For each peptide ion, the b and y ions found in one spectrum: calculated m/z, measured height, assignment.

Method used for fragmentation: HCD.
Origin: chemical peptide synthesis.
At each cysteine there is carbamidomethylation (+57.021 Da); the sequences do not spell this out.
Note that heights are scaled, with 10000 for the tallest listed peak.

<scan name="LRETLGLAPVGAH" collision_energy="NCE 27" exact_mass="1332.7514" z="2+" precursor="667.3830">
<mz>156.077 227.114 284.135 480.257 551.294 783.472 854.509 1050.631 1107.652 1178.689</mz>
<intensity>10000 1307 3105 6382 1429 2571 6055 2981 2406 8833</intensity>
<annotation>"y1" "y2" "y3" "y5" "y6" "b7" "b8" "b10" "b11" "b12"</annotation>
</scan>

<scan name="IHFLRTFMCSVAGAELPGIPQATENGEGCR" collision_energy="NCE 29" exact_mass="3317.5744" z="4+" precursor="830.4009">
<mz>175.119 251.150 335.150 392.171 398.219 511.303 521.214 561.236 574.281 578.235 603.799 609.762 647.315 663.334 692.278 696.849 732.368 733.380 743.341 760.879 796.397 860.919 915.520 917.461 922.368 965.987 993.405 994.498 1046.560 1051.040 1121.464 1218.517 1392.692 1463.729 1485.675 1833.914</mz>
<intensity>448 926 169 816 591 129 239 119 102 484 392 10000 958 125 1021 1036 1638 772 995 1908 2133 6436 320 3176 1407 179 1748 1318 781 654 495 4956 453 250 284 199</intensity>
<annotation>"y1" "b2" "y2" "y3" "b3" "b4" "y4" "y10^2" "b15^3" "y5" "b9^2" "y11^2" "b10^2" "b18^3" "y6" "b11^2" "b12^2" "b20^3" "y14^2" "b13^2" "b14^2" "b15^2" "b7" "b16^2" "y8" "b17^2" "y9" "b18^2" "b8" "b19^2" "y10" "y11" "b11" "b12" "y14" "b16"</annotation>
</scan>

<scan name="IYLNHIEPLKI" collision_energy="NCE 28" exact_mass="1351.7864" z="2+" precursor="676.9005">
<mz>132.102 260.197 277.155 470.334 490.764 538.827 611.353 620.358 641.341 712.460 754.425 883.467 963.562 980.520 1076.646 1093.604</mz>
<intensity>781 5566 5405 4460 1256 2739 1139 3901 2401 1059 3425 6904 2218 1340 3479 10000</intensity>
<annotation>"y1" "y2" "b2" "y4" "b8^2" "y9^2" "b10^2" "y10^2" "b5" "y6" "b6" "b7" "y8" "b8" "y9" "b9"</annotation>
</scan>

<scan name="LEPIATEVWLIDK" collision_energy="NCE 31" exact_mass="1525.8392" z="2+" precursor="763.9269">
<mz>147.113 243.134 262.140 375.224 488.308 642.864 674.387 773.456 1003.546 1074.583 1187.667 1284.720</mz>
<intensity>10000 3398 1382 908 1449 4302 1584 1354 4077 7622 1697 2466</intensity>
<annotation>"y1" "b2" "y2" "y3" "y4" "y11^2" "y5" "y6" "y8" "y9" "y10" "y11"</annotation>
</scan>

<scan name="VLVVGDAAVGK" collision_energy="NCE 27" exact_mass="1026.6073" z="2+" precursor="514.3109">
<mz>147.113 204.134 213.160 303.203 312.228 358.701 374.240 408.235 411.297 445.277 464.777 468.318 560.304 617.325 654.382 716.394 725.419 815.462 824.488 928.546</mz>
<intensity>65 549 9434 461 3438 198 234 966 426 599 212 54 507 6704 39 8047 145 10000 60 751</intensity>
<annotation>"y1" "y2" "b2" "y3" "b3" "y8^2" "y4" "y9^2" "b4" "y5" "y10^2" "b5" "y6" "y7" "b7" "y8" "b8" "y9" "b9" "y10"</annotation>
</scan>

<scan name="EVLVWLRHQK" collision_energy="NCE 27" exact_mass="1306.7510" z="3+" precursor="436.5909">
<mz>138.089 147.113 229.118 275.171 284.669 341.211 342.202 412.230 434.251 483.785 540.327 568.331 581.330 589.861 681.415 867.495 966.563</mz>
<intensity>86 310 330 213 121 736 59 193 10000 7549 7676 352 65 286 635 812 62</intensity>
<annotation>"y2^2" "y1" "b2" "y2" "y4^2" "y5^2" "b3" "y3" "y6^2" "y7^2" "y8^2" "y4" "b9^2" "y9^2" "y5" "y6" "y7"</annotation>
</scan>

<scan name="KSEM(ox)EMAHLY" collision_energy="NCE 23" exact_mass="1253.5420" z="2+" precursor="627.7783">
<mz>182.081 216.134 295.165 345.177 432.224 480.699 503.261 537.241 752.295 763.344 823.332 910.380 960.391 1039.422 1126.454</mz>
<intensity>371 200 1575 229 741 10000 474 8970 251 244 1637 357 2827 377 1794</intensity>
<annotation>"y1" "b2" "y2" "b3" "y3" "b8^2" "y4" "b9^2" "b6" "y6" "b7" "y7" "b8" "y8" "y9"</annotation>
</scan>

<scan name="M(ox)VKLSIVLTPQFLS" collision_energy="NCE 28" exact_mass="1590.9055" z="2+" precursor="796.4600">
<mz>219.134 247.111 366.202 375.206 394.241 450.783 488.290 494.261 501.307 549.833 575.322 591.314 613.862 673.408 687.397 688.406 692.361 787.475 900.559 1001.606 1104.630 1226.718 1373.786</mz>
<intensity>892 705 514 683 323 1017 1373 419 2220 330 541 8003 972 467 2778 3706 1724 3455 3228 10000 315 1024 406</intensity>
<annotation>"y2" "b2" "y3" "b3" "b7^2" "b8^2" "b4" "y4" "b9^2" "b10^2" "b5" "y5" "b11^2" "y12^2" "b12^2" "b6" "y6" "b7" "b8" "b9" "y10" "b11" "b12"</annotation>
</scan>

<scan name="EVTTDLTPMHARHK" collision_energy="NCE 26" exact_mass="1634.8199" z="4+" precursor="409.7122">
<mz>147.113 171.108 229.118 292.826 324.688 330.166 390.208 431.214 438.735 489.259 511.310 545.801 603.314 648.369 653.838 659.325 779.409 876.462</mz>
<intensity>1393 127 622 690 2059 603 984 254 10000 2893 987 848 1495 2018 260 500 491 286</intensity>
<annotation>"y1" "y4^3" "b2" "y7^3" "y5^2" "b3" "y6^2" "b4" "y7^2" "y8^2" "y4" "y9^2" "y10^2" "y5" "y11^2" "b6" "y6" "y7"</annotation>
</scan>

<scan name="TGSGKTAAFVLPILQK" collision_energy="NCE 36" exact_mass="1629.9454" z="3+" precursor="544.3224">
<mz>147.113 159.076 275.171 299.700 388.255 431.225 501.340 598.392 603.310 674.347 711.476 810.545 821.415 920.484</mz>
<intensity>4412 1146 2389 2734 4211 1168 1610 10000 528 3748 1525 443 6929 2369</intensity>
<annotation>"y1" "b2" "y2" "y5^2" "y3" "b5" "y4" "y5" "b7" "b8" "y6" "y7" "b9" "b10"</annotation>
</scan>

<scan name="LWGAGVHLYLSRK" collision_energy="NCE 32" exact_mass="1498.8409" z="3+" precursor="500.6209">
<mz>147.113 300.171 303.214 361.193 390.242 390.246 458.772 503.330 508.306 572.335 584.319 599.324 600.846 666.393 693.886 779.477 916.536 1072.626 1200.685</mz>
<intensity>673 931 143 146 414 414 2537 721 362 800 109 1689 10000 2159 3696 1929 1998 228 94</intensity>
<annotation>"y1" "b2" "y2" "b7^2" "y6^2" "y3" "y7^2" "y4" "y8^2" "y10^2" "b6" "b11^2" "y11^2" "y5" "y12^2" "y6" "y7" "y9" "y11"</annotation>
</scan>

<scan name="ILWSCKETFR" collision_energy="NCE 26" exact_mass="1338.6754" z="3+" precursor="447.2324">
<mz>175.119 227.175 322.187 340.690 420.705 423.235 464.221 552.278 557.261 613.803 680.373 840.403 927.435 1113.515</mz>
<intensity>222 954 134 89 760 470 1990 916 10000 4521 614 785 1788 47</intensity>
<annotation>"y1" "b2" "y2" "y5^2" "y6^2" "y3" "y7^2" "y4" "y8^2" "y9^2" "y5" "y6" "y7" "y8"</annotation>
</scan>

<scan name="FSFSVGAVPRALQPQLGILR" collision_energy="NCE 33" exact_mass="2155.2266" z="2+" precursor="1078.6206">
<mz>175.119 235.108 288.203 458.309 469.208 681.422 696.335 793.428 796.504 924.562 961.570 1048.557 1108.684 1360.737</mz>
<intensity>10000 1896 1494 1532 2185 4519 1759 1357 4578 1783 1836 1416 2588 3191</intensity>
<annotation>"y1" "b2" "y2" "y4" "b4" "y12^2" "b7" "b15^2" "y7" "y8" "y18^2" "b10" "y10" "b13"</annotation>
</scan>

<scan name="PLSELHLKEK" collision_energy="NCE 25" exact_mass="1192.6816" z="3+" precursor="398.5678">
<mz>147.113 211.144 259.171 276.155 298.176 327.700 339.184 384.242 395.727 404.250 427.219 448.764 459.774 492.280 517.334 524.295 548.822 654.393 677.362 767.477 790.446 896.520 983.552</mz>
<intensity>915 1525 89 730 327 919 1209 2201 128 973 1008 465 378 10000 2098 733 7871 1099 257 565 88 236 283</intensity>
<annotation>"y1" "b2" "y4^2" "y2" "b3" "y5^2" "b6^2" "y6^2" "b7^2" "y3" "b4" "y7^2" "b8^2" "y8^2" "y4" "b9^2" "y9^2" "y5" "b6" "y6" "b7" "y7" "y8"</annotation>
</scan>